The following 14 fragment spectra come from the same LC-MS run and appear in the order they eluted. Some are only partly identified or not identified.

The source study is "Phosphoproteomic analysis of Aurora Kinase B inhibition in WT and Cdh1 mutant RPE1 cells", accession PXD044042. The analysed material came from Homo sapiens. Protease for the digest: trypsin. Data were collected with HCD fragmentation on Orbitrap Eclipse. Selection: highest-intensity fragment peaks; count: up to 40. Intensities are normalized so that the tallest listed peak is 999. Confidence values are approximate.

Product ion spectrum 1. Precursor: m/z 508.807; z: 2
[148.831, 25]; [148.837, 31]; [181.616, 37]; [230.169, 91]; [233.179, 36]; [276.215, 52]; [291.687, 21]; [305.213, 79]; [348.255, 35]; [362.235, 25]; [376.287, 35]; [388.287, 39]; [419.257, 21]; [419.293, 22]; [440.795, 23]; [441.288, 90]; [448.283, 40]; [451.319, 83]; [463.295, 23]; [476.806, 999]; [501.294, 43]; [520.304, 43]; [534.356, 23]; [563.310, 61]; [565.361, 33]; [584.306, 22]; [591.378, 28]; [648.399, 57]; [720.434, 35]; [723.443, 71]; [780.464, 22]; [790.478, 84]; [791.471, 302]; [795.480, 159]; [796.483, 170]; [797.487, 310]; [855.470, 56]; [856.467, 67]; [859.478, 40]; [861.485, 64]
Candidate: [Acetyl]-LAANPGK[TMTpro] 0.35; none of these 0.65
Fragment matches: y1+ +K[TMTpro] = 451.32 | y5+ = 790.48 | cleaved tag = 305.21

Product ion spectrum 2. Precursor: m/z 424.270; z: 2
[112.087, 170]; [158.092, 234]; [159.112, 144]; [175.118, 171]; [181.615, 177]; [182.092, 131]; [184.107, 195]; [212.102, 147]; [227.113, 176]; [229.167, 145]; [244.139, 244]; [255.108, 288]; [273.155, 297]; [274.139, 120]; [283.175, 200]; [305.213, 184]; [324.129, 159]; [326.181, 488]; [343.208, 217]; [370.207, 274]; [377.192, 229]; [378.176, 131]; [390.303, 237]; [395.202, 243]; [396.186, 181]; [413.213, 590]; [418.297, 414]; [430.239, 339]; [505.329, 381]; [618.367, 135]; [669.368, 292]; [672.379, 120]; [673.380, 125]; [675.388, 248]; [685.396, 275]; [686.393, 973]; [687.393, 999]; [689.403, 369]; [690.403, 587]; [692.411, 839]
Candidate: not identified

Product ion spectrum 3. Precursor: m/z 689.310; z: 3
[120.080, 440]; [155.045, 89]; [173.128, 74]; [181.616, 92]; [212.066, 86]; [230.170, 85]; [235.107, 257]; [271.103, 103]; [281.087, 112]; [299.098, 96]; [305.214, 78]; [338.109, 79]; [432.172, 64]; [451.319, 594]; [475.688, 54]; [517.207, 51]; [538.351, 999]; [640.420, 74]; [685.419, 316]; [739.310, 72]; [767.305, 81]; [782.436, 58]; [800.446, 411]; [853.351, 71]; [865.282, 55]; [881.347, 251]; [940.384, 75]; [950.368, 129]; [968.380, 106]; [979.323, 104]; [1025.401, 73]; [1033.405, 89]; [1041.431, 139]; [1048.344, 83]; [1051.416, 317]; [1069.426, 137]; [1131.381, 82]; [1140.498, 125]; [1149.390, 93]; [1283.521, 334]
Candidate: unknown

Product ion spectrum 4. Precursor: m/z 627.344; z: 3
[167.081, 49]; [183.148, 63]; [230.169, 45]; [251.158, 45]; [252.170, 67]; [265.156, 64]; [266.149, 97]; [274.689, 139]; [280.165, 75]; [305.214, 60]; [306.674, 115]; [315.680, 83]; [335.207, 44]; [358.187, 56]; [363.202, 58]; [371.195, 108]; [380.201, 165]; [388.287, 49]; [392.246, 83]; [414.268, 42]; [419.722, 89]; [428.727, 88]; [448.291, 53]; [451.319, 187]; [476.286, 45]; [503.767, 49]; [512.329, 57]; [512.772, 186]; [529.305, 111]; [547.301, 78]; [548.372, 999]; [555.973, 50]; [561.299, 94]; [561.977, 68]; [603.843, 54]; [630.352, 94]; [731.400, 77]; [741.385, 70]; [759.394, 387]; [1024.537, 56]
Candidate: no confident match

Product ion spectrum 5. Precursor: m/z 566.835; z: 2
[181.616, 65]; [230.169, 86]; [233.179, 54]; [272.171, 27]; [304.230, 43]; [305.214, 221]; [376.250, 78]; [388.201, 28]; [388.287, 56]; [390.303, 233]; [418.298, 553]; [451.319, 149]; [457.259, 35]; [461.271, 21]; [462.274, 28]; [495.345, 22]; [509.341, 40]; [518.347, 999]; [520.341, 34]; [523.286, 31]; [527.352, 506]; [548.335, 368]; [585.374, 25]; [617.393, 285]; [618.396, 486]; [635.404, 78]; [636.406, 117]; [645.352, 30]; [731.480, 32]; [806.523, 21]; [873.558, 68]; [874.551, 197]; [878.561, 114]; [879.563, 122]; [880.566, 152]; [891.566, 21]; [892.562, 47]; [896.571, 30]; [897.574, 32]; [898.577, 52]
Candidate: no confident match

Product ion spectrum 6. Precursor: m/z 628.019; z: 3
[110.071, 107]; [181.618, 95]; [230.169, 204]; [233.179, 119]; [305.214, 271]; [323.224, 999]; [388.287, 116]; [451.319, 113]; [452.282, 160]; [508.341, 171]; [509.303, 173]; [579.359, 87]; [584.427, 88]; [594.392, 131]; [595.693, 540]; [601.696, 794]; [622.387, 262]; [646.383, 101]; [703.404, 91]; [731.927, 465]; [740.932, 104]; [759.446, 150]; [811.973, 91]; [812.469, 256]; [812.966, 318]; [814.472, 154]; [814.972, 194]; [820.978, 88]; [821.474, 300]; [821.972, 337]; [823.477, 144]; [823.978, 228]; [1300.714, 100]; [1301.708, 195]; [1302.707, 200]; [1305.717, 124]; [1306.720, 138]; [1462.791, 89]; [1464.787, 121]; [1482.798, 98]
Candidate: no reliable match

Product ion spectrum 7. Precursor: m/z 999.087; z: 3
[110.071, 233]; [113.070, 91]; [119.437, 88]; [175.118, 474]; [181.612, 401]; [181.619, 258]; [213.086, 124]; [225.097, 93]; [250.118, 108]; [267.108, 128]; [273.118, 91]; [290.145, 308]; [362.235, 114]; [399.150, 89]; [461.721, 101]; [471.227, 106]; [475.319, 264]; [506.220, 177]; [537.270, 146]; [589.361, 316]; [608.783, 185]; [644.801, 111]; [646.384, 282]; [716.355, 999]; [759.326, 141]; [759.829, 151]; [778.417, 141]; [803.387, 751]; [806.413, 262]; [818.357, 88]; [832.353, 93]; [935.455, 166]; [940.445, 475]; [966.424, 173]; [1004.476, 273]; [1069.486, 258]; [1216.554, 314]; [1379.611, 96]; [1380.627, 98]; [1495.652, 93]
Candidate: no confident match

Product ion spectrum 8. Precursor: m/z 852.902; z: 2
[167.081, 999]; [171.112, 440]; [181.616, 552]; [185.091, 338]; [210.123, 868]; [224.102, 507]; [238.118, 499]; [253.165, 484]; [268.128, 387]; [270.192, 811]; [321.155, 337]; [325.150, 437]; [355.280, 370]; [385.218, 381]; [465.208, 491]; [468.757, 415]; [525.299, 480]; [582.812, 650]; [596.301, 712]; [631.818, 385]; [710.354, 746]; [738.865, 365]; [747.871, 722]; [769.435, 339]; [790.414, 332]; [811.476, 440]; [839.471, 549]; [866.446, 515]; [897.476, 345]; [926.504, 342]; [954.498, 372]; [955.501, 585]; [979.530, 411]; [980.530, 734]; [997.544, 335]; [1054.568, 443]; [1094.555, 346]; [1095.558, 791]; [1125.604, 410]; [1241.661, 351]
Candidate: not identified

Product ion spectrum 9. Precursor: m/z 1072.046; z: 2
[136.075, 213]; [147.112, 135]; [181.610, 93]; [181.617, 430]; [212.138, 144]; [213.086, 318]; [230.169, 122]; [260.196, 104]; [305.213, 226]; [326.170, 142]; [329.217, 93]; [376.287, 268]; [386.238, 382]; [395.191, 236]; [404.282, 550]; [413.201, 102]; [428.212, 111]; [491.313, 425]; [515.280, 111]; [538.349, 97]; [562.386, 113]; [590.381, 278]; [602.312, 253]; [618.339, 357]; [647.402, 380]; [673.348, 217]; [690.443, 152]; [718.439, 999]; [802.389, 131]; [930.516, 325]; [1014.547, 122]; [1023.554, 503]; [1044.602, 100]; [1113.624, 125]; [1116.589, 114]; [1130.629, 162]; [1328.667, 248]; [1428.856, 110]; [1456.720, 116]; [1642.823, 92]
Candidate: unknown

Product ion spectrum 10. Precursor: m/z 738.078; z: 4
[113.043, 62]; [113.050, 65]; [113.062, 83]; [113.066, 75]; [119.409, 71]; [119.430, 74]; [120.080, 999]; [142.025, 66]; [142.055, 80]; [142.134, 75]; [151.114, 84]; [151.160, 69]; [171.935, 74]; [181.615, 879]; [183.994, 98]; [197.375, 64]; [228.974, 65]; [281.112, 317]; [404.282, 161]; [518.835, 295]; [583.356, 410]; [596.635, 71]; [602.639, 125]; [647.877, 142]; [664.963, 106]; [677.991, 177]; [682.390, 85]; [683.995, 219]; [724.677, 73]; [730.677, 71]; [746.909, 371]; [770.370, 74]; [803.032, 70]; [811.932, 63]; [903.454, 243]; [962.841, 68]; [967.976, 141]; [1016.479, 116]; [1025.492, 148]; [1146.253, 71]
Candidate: unidentified

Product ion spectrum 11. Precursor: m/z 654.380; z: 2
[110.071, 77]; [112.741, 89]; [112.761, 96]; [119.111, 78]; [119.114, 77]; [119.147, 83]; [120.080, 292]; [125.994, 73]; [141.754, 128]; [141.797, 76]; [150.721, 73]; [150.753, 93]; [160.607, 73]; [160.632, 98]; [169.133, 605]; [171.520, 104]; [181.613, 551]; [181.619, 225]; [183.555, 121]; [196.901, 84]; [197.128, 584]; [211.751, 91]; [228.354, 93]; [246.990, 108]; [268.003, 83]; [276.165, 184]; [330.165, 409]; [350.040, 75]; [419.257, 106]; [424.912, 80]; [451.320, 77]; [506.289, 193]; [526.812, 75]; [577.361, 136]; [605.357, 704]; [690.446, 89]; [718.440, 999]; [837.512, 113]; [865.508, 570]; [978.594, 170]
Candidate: unidentified

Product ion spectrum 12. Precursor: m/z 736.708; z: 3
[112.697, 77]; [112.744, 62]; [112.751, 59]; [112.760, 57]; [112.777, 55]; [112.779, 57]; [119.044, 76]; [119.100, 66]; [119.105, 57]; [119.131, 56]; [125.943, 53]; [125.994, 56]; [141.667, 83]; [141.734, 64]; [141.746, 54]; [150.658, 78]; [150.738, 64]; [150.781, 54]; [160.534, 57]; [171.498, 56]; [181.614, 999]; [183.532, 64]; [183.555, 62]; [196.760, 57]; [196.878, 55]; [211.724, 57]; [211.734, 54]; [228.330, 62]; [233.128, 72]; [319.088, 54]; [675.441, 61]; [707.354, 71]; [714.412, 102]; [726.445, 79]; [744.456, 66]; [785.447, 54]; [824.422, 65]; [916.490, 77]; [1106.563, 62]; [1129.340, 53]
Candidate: no confident match

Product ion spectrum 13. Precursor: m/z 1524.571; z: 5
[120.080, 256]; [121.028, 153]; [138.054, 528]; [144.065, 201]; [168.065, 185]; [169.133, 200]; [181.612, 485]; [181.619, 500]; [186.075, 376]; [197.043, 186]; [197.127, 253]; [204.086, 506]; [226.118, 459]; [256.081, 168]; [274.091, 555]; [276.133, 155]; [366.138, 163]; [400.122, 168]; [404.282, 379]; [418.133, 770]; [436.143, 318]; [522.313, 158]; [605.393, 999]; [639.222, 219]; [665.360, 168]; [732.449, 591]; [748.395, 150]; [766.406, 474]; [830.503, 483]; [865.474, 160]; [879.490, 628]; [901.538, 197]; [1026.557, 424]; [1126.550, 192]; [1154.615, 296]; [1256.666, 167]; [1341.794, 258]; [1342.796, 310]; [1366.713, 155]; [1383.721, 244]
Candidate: unassigned

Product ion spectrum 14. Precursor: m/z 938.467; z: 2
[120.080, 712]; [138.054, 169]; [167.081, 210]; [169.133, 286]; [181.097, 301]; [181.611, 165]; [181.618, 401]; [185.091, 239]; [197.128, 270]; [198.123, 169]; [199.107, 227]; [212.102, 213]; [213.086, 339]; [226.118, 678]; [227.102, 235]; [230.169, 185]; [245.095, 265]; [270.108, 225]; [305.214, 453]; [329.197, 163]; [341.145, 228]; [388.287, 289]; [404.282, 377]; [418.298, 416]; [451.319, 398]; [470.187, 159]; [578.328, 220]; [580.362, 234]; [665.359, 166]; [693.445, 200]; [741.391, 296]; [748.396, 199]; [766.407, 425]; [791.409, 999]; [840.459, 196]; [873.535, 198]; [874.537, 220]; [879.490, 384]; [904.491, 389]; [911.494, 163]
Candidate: unassigned